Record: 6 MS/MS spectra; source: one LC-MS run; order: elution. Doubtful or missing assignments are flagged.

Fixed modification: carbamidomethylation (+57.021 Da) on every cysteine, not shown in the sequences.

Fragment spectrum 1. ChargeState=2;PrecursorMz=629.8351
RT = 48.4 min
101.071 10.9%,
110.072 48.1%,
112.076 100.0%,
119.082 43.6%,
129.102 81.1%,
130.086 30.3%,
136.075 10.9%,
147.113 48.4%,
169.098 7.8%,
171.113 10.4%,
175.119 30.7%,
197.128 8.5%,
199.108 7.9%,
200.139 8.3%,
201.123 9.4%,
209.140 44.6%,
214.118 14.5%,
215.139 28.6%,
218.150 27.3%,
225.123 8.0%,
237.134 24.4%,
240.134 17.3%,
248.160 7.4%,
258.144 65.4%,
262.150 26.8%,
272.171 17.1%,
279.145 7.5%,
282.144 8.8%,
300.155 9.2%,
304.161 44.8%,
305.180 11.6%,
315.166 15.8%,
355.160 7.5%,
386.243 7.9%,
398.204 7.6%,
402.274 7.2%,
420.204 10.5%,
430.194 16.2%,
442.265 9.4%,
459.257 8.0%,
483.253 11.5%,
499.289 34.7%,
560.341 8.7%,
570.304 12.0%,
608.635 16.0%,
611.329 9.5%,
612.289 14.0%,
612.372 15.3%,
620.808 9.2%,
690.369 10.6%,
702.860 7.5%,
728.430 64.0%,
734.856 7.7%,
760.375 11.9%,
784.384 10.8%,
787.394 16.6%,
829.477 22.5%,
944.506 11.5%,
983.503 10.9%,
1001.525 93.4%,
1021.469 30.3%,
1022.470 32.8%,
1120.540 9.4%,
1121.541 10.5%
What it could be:
* [Formyl]-TKGDTPASAALAK, probability 60%
* TK[Formyl]GDTPASAALAK, probability 30%
* other, probability 10%
Taxon: Mus musculus
Observed mass: 1257.656 Da
Labelled peaks (first sequence):
101.071 10.9% = unassigned,
110.072 48.1% = unassigned,
112.076 100.0% = unassigned,
119.082 43.6% = unassigned,
129.102 81.1% = y1-H2O+,
130.086 30.3% = y1-NH3+,
136.075 10.9% = unassigned,
147.113 48.4% = y1+,
169.098 7.8% = unassigned,
171.113 10.4% = unassigned,
175.119 30.7% = unassigned,
197.128 8.5% = unassigned,
199.108 7.9% = unassigned,
200.139 8.3% = y2-H2O+,
201.123 9.4% = y2-NH3+,
209.140 44.6% = unassigned,
214.118 14.5% = unassigned,
215.139 28.6% = unassigned,
218.150 27.3% = y2+,
225.123 8.0% = unassigned,
237.134 24.4% = unassigned,
240.134 17.3% = b2-H2O+,
248.160 7.4% = unassigned,
258.144 65.4% = b2+,
262.150 26.8% = unassigned,
272.171 17.1% = unassigned,
279.145 7.5% = unassigned,
282.144 8.8% = unassigned,
300.155 9.2% = unassigned,
304.161 44.8% = unassigned,
305.180 11.6% = unassigned,
315.166 15.8% = b3+,
355.160 7.5% = unassigned,
386.243 7.9% = unassigned,
398.204 7.6% = PASAA internal,
402.274 7.2% = y4+,
420.204 10.5% = unassigned,
430.194 16.2% = b4+,
442.265 9.4% = unassigned,
459.257 8.0% = unassigned,
483.253 11.5% = unassigned,
499.289 34.7% = unassigned,
560.341 8.7% = y6+,
570.304 12.0% = unassigned,
608.635 16.0% = unassigned,
611.329 9.5% = unassigned,
612.289 14.0% = unassigned,
612.372 15.3% = unassigned,
620.808 9.2% = unassigned,
690.369 10.6% = unassigned,
702.860 7.5% = unassigned,
728.430 64.0% = y8+,
734.856 7.7% = unassigned,
760.375 11.9% = unassigned,
784.384 10.8% = unassigned,
787.394 16.6% = unassigned,
829.477 22.5% = y9+,
944.506 11.5% = y10+,
983.503 10.9% = unassigned,
1001.525 93.4% = y11+,
1021.469 30.3% = unassigned,
1022.470 32.8% = unassigned,
1120.540 9.4% = unassigned,
1121.541 10.5% = unassigned

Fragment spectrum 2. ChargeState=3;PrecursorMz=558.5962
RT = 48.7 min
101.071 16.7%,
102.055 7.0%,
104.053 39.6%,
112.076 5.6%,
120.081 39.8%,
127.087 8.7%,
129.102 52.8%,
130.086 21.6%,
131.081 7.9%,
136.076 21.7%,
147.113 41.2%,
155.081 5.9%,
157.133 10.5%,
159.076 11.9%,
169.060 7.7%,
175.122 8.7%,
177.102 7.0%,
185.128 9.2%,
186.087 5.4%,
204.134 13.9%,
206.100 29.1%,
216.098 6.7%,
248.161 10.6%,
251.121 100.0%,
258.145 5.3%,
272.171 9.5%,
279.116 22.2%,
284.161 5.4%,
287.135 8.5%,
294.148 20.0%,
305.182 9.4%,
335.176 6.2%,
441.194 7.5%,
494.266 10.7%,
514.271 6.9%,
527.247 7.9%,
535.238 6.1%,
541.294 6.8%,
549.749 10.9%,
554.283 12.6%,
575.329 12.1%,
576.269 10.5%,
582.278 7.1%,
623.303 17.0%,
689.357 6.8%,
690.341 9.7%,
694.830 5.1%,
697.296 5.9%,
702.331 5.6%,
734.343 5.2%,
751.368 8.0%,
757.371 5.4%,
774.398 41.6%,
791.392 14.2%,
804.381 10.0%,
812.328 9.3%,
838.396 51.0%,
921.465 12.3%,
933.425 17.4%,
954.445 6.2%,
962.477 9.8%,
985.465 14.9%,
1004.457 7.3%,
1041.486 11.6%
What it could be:
* TGQAAGFSYTDANKN[Deamidated]K, probability 85%
* TGQAAGFSYTDAN[Deamidated]KNK, probability 10%
Mods: deamidation on N15
Elemental formula: C71H108N20O27
Monoisotopic mass: 1672.7693 Da
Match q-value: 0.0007
Taxon: Mus musculus
Observed mass: 1672.767 Da
Stretches of unproven order: T1-G2, A4-F7, D11-N15
Labelled peaks (first sequence):
101.071 16.7% = immonium Q,
102.055 7.0% = unassigned,
104.053 39.6% = unassigned,
112.076 5.6% = unassigned,
120.081 39.8% = immonium F,
127.087 8.7% = unassigned,
129.102 52.8% = y1-H2O+,
130.086 21.6% = y1-NH3+,
131.081 7.9% = a2+,
136.076 21.7% = immonium Y,
147.113 41.2% = y1+,
155.081 5.9% = unassigned,
157.133 10.5% = unassigned,
159.076 11.9% = b2+,
169.060 7.7% = unassigned,
175.122 8.7% = unassigned,
177.102 7.0% = unassigned,
185.128 9.2% = unassigned,
186.087 5.4% = unassigned,
204.134 13.9% = unassigned,
206.100 29.1% = unassigned,
216.098 6.7% = unassigned,
248.161 10.6% = unassigned,
251.121 100.0% = unassigned,
258.145 5.3% = unassigned,
272.171 9.5% = unassigned,
279.116 22.2% = unassigned,
284.161 5.4% = unassigned,
287.135 8.5% = b3+,
294.148 20.0% = unassigned,
305.182 9.4% = unassigned,
335.176 6.2% = unassigned,
441.194 7.5% = unassigned,
494.266 10.7% = unassigned,
514.271 6.9% = unassigned,
527.247 7.9% = unassigned,
535.238 6.1% = unassigned,
541.294 6.8% = unassigned,
549.749 10.9% = unassigned,
554.283 12.6% = unassigned,
575.329 12.1% = unassigned,
576.269 10.5% = unassigned,
582.278 7.1% = unassigned,
623.303 17.0% = unassigned,
689.357 6.8% = unassigned,
690.341 9.7% = y6+,
694.830 5.1% = unassigned,
697.296 5.9% = unassigned,
702.331 5.6% = unassigned,
734.343 5.2% = unassigned,
751.368 8.0% = unassigned,
757.371 5.4% = unassigned,
774.398 41.6% = unassigned,
791.392 14.2% = y7+,
804.381 10.0% = unassigned,
812.328 9.3% = unassigned,
838.396 51.0% = unassigned,
921.465 12.3% = unassigned,
933.425 17.4% = unassigned,
954.445 6.2% = y8+,
962.477 9.8% = unassigned,
985.465 14.9% = unassigned,
1004.457 7.3% = unassigned,
1041.486 11.6% = y9+

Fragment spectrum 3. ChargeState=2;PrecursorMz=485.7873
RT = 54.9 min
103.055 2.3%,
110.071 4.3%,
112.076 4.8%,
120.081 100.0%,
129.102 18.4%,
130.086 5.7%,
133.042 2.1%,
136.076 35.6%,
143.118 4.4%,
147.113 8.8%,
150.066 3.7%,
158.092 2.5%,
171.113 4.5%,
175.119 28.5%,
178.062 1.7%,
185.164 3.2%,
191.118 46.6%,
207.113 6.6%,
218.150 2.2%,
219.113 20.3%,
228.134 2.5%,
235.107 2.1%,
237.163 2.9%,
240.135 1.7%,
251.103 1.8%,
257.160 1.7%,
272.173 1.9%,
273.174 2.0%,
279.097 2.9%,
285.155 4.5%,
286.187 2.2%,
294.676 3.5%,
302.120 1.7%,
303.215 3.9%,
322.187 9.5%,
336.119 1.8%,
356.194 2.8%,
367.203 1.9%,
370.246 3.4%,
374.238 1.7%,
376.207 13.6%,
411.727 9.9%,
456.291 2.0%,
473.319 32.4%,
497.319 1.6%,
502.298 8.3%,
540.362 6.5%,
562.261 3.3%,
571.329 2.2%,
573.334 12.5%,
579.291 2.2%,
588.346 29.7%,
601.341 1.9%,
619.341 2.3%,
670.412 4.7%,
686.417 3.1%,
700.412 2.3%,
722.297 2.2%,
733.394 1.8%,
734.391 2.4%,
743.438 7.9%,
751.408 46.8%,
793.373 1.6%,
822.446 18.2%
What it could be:
* GGLGLAGAK[Formyl]AK, probability 40%
* other, probability 60%
Observed mass: 969.560 Da
Labelled peaks:
103.055 2.3% = unassigned,
110.071 4.3% = unassigned,
112.076 4.8% = unassigned,
120.081 100.0% = unassigned,
129.102 18.4% = y1-H2O+,
130.086 5.7% = y1-NH3+,
133.042 2.1% = unassigned,
136.076 35.6% = unassigned,
143.118 4.4% = unassigned,
147.113 8.8% = y1+,
150.066 3.7% = unassigned,
158.092 2.5% = unassigned,
171.113 4.5% = unassigned,
175.119 28.5% = unassigned,
178.062 1.7% = unassigned,
185.164 3.2% = unassigned,
191.118 46.6% = unassigned,
207.113 6.6% = unassigned,
218.150 2.2% = y2+,
219.113 20.3% = unassigned,
228.134 2.5% = b3+,
235.107 2.1% = unassigned,
237.163 2.9% = unassigned,
240.135 1.7% = unassigned,
251.103 1.8% = unassigned,
257.160 1.7% = a4+,
272.173 1.9% = unassigned,
273.174 2.0% = unassigned,
279.097 2.9% = unassigned,
285.155 4.5% = b4+,
286.187 2.2% = unassigned,
294.676 3.5% = unassigned,
302.120 1.7% = unassigned,
303.215 3.9% = unassigned,
322.187 9.5% = unassigned,
336.119 1.8% = unassigned,
356.194 2.8% = unassigned,
367.203 1.9% = unassigned,
370.246 3.4% = unassigned,
374.238 1.7% = y3+,
376.207 13.6% = unassigned,
411.727 9.9% = unassigned,
456.291 2.0% = unassigned,
473.319 32.4% = unassigned,
497.319 1.6% = unassigned,
502.298 8.3% = y5+,
540.362 6.5% = unassigned,
562.261 3.3% = unassigned,
571.329 2.2% = unassigned,
573.334 12.5% = y6+,
579.291 2.2% = unassigned,
588.346 29.7% = unassigned,
601.341 1.9% = unassigned,
619.341 2.3% = unassigned,
670.412 4.7% = unassigned,
686.417 3.1% = y7+,
700.412 2.3% = unassigned,
722.297 2.2% = unassigned,
733.394 1.8% = unassigned,
734.391 2.4% = unassigned,
743.438 7.9% = y8+,
751.408 46.8% = unassigned,
793.373 1.6% = unassigned,
822.446 18.2% = unassigned

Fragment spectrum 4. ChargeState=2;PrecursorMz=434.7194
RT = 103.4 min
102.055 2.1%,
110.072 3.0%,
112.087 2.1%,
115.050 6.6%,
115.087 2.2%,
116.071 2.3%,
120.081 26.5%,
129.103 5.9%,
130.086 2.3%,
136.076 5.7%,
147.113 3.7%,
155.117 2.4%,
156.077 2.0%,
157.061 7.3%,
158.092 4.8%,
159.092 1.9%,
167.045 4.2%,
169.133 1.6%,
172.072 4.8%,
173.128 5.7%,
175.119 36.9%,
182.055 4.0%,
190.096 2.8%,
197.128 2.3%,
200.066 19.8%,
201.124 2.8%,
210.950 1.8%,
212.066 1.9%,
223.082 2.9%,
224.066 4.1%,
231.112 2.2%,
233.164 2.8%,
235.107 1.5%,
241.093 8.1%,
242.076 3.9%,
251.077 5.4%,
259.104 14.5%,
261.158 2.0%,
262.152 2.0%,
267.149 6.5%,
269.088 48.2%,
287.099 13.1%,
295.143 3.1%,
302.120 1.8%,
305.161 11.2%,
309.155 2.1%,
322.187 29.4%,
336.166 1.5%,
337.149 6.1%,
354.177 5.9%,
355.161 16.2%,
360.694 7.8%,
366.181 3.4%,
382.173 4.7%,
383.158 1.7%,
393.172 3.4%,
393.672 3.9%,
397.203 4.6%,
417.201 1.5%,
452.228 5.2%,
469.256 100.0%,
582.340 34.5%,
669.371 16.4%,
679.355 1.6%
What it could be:
* [Formyl]-GNSLFFR, probability 90%
Mods: formylation on the N-terminus
Elemental formula: C40H57N11O11
Monoisotopic mass: 867.4239 Da
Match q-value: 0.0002
Taxon: Mus musculus
Observed mass: 867.424 Da
Stretches of unproven order: G1-N2
Labelled peaks:
102.055 2.1% = unassigned,
110.072 3.0% = unassigned,
112.087 2.1% = immonium R-NH3,
115.050 6.6% = unassigned,
115.087 2.2% = unassigned,
116.071 2.3% = unassigned,
120.081 26.5% = immonium F,
129.103 5.9% = unassigned,
130.086 2.3% = unassigned,
136.076 5.7% = unassigned,
147.113 3.7% = unassigned,
155.117 2.4% = unassigned,
156.077 2.0% = unassigned,
157.061 7.3% = unassigned,
158.092 4.8% = y1-NH3+,
159.092 1.9% = unassigned,
167.045 4.2% = unassigned,
169.133 1.6% = unassigned,
172.072 4.8% = a2+,
173.128 5.7% = SL-CO internal,
175.119 36.9% = y1+,
182.055 4.0% = b2-H2O+,
190.096 2.8% = unassigned,
197.128 2.3% = unassigned,
200.066 19.8% = b2+,
201.124 2.8% = SL internal,
210.950 1.8% = unassigned,
212.066 1.9% = unassigned,
223.082 2.9% = unassigned,
224.066 4.1% = unassigned,
231.112 2.2% = unassigned,
233.164 2.8% = LF-CO internal,
235.107 1.5% = unassigned,
241.093 8.1% = unassigned,
242.076 3.9% = unassigned,
251.077 5.4% = unassigned,
259.104 14.5% = a3+,
261.158 2.0% = LF internal,
262.152 2.0% = unassigned,
267.149 6.5% = FF-CO internal,
269.088 48.2% = b3-H2O+,
287.099 13.1% = b3+,
295.143 3.1% = FF internal,
302.120 1.8% = unassigned,
305.161 11.2% = y2-NH3+,
309.155 2.1% = unassigned,
322.187 29.4% = y2+,
336.166 1.5% = unassigned,
337.149 6.1% = unassigned,
354.177 5.9% = unassigned,
355.161 16.2% = unassigned,
360.694 7.8% = unassigned,
366.181 3.4% = unassigned,
382.173 4.7% = b4-H2O+,
383.158 1.7% = b4-NH3+,
393.172 3.4% = unassigned,
393.672 3.9% = unassigned,
397.203 4.6% = unassigned,
417.201 1.5% = unassigned,
452.228 5.2% = y3-NH3+,
469.256 100.0% = y3+,
582.340 34.5% = y4+,
669.371 16.4% = y5+,
679.355 1.6% = unassigned

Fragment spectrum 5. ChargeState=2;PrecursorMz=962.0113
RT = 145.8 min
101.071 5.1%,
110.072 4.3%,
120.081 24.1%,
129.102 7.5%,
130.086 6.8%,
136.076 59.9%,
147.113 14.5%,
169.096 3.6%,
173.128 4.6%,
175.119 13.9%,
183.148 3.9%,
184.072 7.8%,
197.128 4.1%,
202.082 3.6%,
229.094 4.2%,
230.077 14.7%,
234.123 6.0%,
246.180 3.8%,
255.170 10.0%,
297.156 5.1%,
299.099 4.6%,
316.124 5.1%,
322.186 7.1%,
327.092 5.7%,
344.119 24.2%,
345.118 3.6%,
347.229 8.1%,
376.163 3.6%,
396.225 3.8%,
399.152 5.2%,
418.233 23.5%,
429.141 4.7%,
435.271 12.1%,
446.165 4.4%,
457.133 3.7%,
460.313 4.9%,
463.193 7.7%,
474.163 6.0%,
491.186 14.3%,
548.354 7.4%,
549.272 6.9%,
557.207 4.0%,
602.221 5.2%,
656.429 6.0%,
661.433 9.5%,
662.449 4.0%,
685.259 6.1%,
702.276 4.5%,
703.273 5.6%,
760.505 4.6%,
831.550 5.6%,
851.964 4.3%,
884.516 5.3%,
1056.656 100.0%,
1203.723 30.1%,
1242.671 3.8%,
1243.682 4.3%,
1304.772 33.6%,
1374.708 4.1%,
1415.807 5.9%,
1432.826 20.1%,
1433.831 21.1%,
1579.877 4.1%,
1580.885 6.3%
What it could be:
* NN[Deamidated]NFQTFPQAVLLLFR, probability 85%
* N[Deamidated]NNFQTFPQAVLLLFR, probability 10%
Mods: deamidation on N2
Elemental formula: C90H135N23O24
Monoisotopic mass: 1922.0050 Da
Observed mass: 1922.008 Da
Stretches of unproven order: N1-N2, P8-Q9
Labelled peaks (first sequence):
101.071 5.1% = immonium Q,
110.072 4.3% = unassigned,
120.081 24.1% = immonium F,
129.102 7.5% = unassigned,
130.086 6.8% = unassigned,
136.076 59.9% = unassigned,
147.113 14.5% = unassigned,
169.096 3.6% = unassigned,
173.128 4.6% = unassigned,
175.119 13.9% = y1+,
183.148 3.9% = unassigned,
184.072 7.8% = unassigned,
197.128 4.1% = unassigned,
202.082 3.6% = a2+,
229.094 4.2% = unassigned,
230.077 14.7% = b2+,
234.123 6.0% = unassigned,
246.180 3.8% = unassigned,
255.170 10.0% = unassigned,
297.156 5.1% = PQA internal,
299.099 4.6% = unassigned,
316.124 5.1% = a3+,
322.186 7.1% = y2+,
327.092 5.7% = b3-NH3+,
344.119 24.2% = b3+,
345.118 3.6% = unassigned,
347.229 8.1% = unassigned,
376.163 3.6% = unassigned,
396.225 3.8% = PQAV internal,
399.152 5.2% = unassigned,
418.233 23.5% = unassigned,
429.141 4.7% = unassigned,
435.271 12.1% = y3+,
446.165 4.4% = unassigned,
457.133 3.7% = unassigned,
460.313 4.9% = unassigned,
463.193 7.7% = a4+,
474.163 6.0% = b4-NH3+,
491.186 14.3% = b4+,
548.354 7.4% = y4+,
549.272 6.9% = unassigned,
557.207 4.0% = unassigned,
602.221 5.2% = b5-NH3+,
656.429 6.0% = unassigned,
661.433 9.5% = y5+,
662.449 4.0% = unassigned,
685.259 6.1% = unassigned,
702.276 4.5% = b6-H2O+,
703.273 5.6% = b6-NH3+,
760.505 4.6% = y6+,
831.550 5.6% = y7+,
851.964 4.3% = unassigned,
884.516 5.3% = unassigned,
1056.656 100.0% = y9+,
1203.723 30.1% = y10+,
1242.671 3.8% = unassigned,
1243.682 4.3% = unassigned,
1304.772 33.6% = y11+,
1374.708 4.1% = unassigned,
1415.807 5.9% = y12-NH3+,
1432.826 20.1% = y12+,
1433.831 21.1% = y12+ iso1,
1579.877 4.1% = unassigned,
1580.885 6.3% = unassigned

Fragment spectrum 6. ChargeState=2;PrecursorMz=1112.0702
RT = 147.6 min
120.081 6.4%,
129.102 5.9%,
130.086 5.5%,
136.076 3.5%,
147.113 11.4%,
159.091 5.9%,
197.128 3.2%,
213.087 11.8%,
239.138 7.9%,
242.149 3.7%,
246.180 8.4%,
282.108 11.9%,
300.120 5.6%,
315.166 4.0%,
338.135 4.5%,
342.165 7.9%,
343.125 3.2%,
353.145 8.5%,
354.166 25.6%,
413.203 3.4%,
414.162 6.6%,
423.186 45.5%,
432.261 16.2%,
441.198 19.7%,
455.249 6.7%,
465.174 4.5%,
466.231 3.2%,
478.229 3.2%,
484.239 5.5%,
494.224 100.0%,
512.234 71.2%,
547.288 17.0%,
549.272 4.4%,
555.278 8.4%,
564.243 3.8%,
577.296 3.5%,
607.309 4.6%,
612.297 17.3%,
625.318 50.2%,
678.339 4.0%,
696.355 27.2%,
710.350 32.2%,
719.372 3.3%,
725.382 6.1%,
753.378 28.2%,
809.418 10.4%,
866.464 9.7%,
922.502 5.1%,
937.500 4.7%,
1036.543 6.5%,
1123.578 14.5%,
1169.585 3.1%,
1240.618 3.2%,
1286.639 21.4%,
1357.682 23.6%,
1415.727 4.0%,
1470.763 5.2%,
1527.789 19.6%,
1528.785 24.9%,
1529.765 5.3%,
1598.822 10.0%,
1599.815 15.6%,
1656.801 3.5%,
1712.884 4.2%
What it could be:
* [Formyl]-LPDSALAGLAYSNLVYDWVK, probability 90%
Mods: formylation on the N-terminus
Elemental formula: C104H155N23O31
Monoisotopic mass: 2222.1259 Da
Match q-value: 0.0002
Taxon: Mus musculus
Observed mass: 2222.126 Da
Stretches of unproven order: L1-P2
Labelled peaks:
120.081 6.4% = unassigned,
129.102 5.9% = y1-H2O+,
130.086 5.5% = y1-NH3+,
136.076 3.5% = immonium Y,
147.113 11.4% = y1+,
159.091 5.9% = immonium W,
197.128 3.2% = unassigned,
213.087 11.8% = PD internal,
239.138 7.9% = b2+,
242.149 3.7% = LAG internal,
246.180 8.4% = y2+,
282.108 11.9% = PDS-H2O internal,
300.120 5.6% = PDS internal,
315.166 4.0% = SNL internal,
338.135 4.5% = unassigned,
342.165 7.9% = unassigned,
343.125 3.2% = unassigned,
353.145 8.5% = unassigned,
354.166 25.6% = b3+,
413.203 3.4% = a4+,
414.162 6.6% = unassigned,
423.186 45.5% = b4-H2O+,
432.261 16.2% = y3+,
441.198 19.7% = b4+,
455.249 6.7% = unassigned,
465.174 4.5% = YDW internal,
466.231 3.2% = unassigned,
478.229 3.2% = YSNL internal,
484.239 5.5% = a5+,
494.224 100.0% = b5-H2O+,
512.234 71.2% = b5+,
547.288 17.0% = y4+,
549.272 4.4% = unassigned,
555.278 8.4% = PDSALA internal,
564.243 3.8% = VYDW internal,
577.296 3.5% = unassigned,
607.309 4.6% = b6-H2O+,
612.297 17.3% = unassigned,
625.318 50.2% = b6+,
678.339 4.0% = b7-H2O+,
696.355 27.2% = b7+,
710.350 32.2% = y5+,
719.372 3.3% = unassigned,
725.382 6.1% = a8+,
753.378 28.2% = b8+,
809.418 10.4% = y6+,
866.464 9.7% = b9+,
922.502 5.1% = y7+,
937.500 4.7% = b10+,
1036.543 6.5% = y8+,
1123.578 14.5% = y9+,
1169.585 3.1% = b12-H2O+,
1240.618 3.2% = unassigned,
1286.639 21.4% = y10+,
1357.682 23.6% = y11+,
1415.727 4.0% = unassigned,
1470.763 5.2% = y12+,
1527.789 19.6% = y13+,
1528.785 24.9% = y13+ iso1,
1529.765 5.3% = unassigned,
1598.822 10.0% = y14+,
1599.815 15.6% = y14+ iso1,
1656.801 3.5% = unassigned,
1712.884 4.2% = unassigned

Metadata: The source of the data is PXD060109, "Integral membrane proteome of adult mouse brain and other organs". Source species: Mus musculus. Sample details: genotype: wild type; material: skeletal muscle; extract: integral membrane fraction (carbonate-extracted); time: adult. Proteolysis was carried out with trypsin.